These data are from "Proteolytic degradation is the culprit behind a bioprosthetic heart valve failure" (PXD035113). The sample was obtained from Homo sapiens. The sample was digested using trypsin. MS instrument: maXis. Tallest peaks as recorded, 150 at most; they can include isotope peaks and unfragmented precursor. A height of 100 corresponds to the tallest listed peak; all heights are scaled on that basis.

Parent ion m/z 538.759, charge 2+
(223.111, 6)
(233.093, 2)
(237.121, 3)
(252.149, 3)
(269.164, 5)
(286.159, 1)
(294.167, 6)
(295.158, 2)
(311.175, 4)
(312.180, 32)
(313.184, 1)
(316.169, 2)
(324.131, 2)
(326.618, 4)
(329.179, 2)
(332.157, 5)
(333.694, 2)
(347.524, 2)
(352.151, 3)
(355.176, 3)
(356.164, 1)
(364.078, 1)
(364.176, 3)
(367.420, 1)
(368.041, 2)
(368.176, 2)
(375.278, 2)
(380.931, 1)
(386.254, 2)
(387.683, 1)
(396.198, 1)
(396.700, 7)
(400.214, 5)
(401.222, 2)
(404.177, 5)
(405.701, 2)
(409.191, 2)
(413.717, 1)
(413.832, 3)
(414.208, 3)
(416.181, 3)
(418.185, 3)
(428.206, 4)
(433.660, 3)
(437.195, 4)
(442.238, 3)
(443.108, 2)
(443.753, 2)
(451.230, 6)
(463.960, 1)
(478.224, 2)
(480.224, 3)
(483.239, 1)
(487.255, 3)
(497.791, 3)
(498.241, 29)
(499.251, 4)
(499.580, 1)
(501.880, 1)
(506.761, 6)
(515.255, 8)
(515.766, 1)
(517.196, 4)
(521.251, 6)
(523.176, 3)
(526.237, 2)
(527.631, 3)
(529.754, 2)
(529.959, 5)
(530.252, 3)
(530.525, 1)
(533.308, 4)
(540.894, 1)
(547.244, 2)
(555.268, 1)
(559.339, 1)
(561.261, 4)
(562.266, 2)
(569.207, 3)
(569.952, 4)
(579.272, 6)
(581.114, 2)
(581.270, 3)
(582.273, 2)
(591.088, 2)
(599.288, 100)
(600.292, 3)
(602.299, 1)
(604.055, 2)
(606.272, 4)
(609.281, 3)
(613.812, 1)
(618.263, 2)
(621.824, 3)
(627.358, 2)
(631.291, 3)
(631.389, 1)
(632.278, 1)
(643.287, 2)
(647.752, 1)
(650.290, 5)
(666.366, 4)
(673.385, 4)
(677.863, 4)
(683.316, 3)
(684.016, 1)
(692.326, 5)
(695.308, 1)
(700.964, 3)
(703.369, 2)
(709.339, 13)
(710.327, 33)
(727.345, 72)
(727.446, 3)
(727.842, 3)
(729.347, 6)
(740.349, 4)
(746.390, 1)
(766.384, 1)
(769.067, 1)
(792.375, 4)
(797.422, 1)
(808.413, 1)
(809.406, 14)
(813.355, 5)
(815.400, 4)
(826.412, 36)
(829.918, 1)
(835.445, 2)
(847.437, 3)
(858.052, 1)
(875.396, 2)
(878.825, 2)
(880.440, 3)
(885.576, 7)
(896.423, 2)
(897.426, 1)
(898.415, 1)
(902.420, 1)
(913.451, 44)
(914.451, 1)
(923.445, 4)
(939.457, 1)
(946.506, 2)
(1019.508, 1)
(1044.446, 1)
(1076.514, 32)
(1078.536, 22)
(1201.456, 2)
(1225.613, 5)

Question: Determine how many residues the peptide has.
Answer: Peptide length = 9 residues.

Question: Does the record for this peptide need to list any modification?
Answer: No.

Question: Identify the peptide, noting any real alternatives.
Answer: YSVQTADHR
Confidence: very high

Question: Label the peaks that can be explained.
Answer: 223.11 (a2), 233.09 (b2-H2O), 294.17 (y2-H2O), 312.18 (y2), 313.18 (y2 iso1), 324.13 (ADH internal), 329.18 (VQT internal), 332.16 (b3-H2O), 355.18 (y6-H2O 2+), 364.18 (y6 2+), 400.21 (VQTA internal), 409.19 (y3-H2O), 413.72 (y7 2+), 478.22 (b4), 480.22 (y4-H2O), 498.24 (y4), 529.75 (precursor-H2O 2+), 530.25 (precursor-NH3 2+), 561.26 (b5-H2O), 562.27 (b5-H2O iso1), 579.27 (b5), 581.27 (y5-H2O), 582.27 (y5-H2O iso1), 599.29 (y5), 600.29 (y5 iso1), 709.34 (y6-H2O), 710.33 (y6-NH3), 727.35 (y6), 808.41 (y7-H2O), 826.41 (y7), 896.42 (y8-NH3), 897.43 (y8-NH3 iso1), 913.45 (y8), 914.45 (y8 iso1), 1076.51 (precursor)

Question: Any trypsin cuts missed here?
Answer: There are none.

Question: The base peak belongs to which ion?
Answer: Ion y5 is the peak at m/z 599.288: the last 5 residues (TADHR), charge 1+.